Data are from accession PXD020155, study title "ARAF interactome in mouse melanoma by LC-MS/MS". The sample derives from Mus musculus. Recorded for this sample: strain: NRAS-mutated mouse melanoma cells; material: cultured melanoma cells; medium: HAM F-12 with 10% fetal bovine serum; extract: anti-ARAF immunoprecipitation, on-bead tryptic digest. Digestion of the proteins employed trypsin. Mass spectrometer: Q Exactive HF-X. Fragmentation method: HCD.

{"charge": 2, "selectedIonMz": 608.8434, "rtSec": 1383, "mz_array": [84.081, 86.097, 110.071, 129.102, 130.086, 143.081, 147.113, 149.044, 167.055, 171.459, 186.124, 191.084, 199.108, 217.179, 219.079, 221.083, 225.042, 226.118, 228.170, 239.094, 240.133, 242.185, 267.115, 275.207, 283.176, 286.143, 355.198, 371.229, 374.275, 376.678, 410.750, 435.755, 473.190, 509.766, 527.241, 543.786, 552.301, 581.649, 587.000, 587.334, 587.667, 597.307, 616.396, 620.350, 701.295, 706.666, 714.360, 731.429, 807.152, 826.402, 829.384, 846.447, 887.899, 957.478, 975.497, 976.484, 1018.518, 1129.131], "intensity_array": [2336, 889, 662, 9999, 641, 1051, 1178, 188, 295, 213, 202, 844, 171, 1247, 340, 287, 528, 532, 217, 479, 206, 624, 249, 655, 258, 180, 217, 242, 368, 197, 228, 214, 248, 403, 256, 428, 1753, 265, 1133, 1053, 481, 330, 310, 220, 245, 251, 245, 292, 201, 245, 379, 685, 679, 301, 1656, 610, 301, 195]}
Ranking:
  IKEDDIEVKK (99%)
Monoisotopic mass: 1215.6711 Da | Mass error: +1.0 ppm | Explained intensity: 58% | Cleavages seen: 9 of 9 | Protein's organism: Mus musculus | Precursor neutral mass: 1215.672 Da
Identified fragments: K-NH3 immonium at 84.08, L/I immonium at 86.10, y1-H2O at 129.10, y1-NH3 at 130.09, y1 at 147.11, b2 at 242.19, y2 at 275.21, b3 at 371.23, y3 at 374.28, int EDDI at 473.19, y9-NH3++ at 543.79, y9++ at 552.30, y5 at 616.40, b6 at 714.36, y6 at 731.43, y7 at 846.45, y8-H2O at 957.48, y8 at 975.50